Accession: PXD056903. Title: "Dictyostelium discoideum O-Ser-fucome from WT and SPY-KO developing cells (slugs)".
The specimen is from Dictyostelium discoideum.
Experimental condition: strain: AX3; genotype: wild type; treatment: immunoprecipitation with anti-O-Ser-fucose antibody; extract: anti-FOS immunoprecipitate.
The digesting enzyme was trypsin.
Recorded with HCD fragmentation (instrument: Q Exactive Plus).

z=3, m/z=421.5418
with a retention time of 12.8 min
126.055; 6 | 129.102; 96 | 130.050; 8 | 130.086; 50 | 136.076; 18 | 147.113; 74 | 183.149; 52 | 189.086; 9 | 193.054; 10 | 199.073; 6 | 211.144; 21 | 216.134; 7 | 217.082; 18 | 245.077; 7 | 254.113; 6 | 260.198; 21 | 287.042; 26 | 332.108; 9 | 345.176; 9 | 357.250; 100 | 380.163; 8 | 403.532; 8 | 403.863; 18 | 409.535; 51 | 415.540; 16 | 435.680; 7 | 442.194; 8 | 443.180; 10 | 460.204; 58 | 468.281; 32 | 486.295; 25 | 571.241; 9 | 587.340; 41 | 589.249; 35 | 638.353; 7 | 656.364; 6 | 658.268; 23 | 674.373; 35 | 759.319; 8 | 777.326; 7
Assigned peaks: 129.102 (y1-H2O); 130.086 (y1-NH3); 147.113 (y1); 183.149 (int PI-CO); 189.086 (int ST); 199.073 (int SE-H2O); 211.144 (int PI); 216.134 (b2); 217.082 (int SE); 245.077 (int ED); 260.198 (y2); 332.108 (int SED); 345.176 (b3); 357.250 (y3); 380.163 (b7-H2O++); 415.540 (parent-H2O+++); 442.194 (b4-H2O); 443.180 (b4-NH3); 460.204 (b4); 468.281 (y4-H2O); 486.295 (y4); 571.241 (b5-H2O); 587.340 (y5); 589.249 (b5); 656.364 (y6-H2O); 658.268 (b6-H2O); 674.373 (y6); 759.319 (b7-H2O); 777.326 (b7)
Peptide: KSEDESTEPIK
Probability correct: 99%
Not ruled out: none
Molecular formula: C52H87N13O23 | Theoretical neutral mass: 1261.6038 Da | Precursor error: -0.2 ppm | Explained intensity: 83% | Backbone bonds with an ion: 9 of 10 | Protein: Nuclear pore complex protein DDB_G0274915 (DDB_G0274915, Q555D2) | Protein positions: 484-494 | Precursor neutral mass: 1261.604 Da